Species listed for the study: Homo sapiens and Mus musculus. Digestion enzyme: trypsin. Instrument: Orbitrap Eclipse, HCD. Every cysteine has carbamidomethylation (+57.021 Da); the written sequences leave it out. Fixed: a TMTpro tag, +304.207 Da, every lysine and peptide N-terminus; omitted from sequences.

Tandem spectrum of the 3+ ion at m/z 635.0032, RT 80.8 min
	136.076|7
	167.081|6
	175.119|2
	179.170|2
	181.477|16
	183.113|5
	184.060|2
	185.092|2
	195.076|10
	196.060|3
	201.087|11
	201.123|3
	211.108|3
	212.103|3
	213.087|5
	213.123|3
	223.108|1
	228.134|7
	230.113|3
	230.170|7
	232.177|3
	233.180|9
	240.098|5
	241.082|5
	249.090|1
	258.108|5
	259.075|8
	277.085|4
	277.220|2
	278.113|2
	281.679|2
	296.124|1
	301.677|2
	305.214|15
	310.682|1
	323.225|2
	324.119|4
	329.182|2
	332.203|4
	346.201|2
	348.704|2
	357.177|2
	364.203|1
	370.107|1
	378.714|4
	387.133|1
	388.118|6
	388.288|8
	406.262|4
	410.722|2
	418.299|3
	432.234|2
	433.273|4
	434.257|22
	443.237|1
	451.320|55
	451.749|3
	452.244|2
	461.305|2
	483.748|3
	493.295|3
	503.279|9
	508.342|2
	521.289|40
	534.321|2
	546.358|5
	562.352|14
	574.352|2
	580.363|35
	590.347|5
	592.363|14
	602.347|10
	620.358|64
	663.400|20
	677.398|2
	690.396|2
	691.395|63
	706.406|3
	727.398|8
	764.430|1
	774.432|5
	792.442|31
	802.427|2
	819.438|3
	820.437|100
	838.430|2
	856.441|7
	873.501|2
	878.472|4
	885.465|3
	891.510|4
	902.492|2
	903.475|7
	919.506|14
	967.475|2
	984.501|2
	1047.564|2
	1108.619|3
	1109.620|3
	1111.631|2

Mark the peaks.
[(451.320, "y1"), (580.363, "y2"), (727.398, "y3"), (364.203, "y3^2+"), (856.441, "y4"), (984.501, "y5"), (434.257, "b1"), (521.289, "b2"), (620.358, "b3"), (691.395, "b4"), (820.437, "b5"), (919.506, "b6"), (1047.564, "b7"), (562.352, "y2-H2O"), (281.679, "y2-H2O^2+"), (332.203, "y3-CH4SO^2+"), (838.430, "y4-H2O"), (967.475, "y5-NH3"), (483.748, "y5-H2O^2+"), (503.279, "b2-H2O"), (602.347, "b3-H2O"), (802.427, "b5-H2O"), (406.262, "a1"), (493.295, "a2"), (592.363, "a3"), (663.400, "a4"), (792.442, "a5"), (891.510, "a6"), (201.087, "internal-AE"), (228.134, "internal-VQ"), (230.113, "internal-QE-CO"), (240.098, "internal-QE-H2O"), (249.090, "internal-EM[Oxidation]-CO"), (258.108, "internal-QE"), (259.075, "internal-EM[Oxidation]-H2O"), (277.085, "internal-EM[Oxidation]"), (357.177, "internal-EVQ"), (305.214, "cleaved tag")]

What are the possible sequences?
#1 ESVAEVQEM[Oxidation]EK | confident

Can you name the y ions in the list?
y1, y2, y3, y4 and y5.

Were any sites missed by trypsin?
No site was missed.

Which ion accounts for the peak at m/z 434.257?
What appears at m/z 434.257 is b1, namely the first residue (E), charge 1+.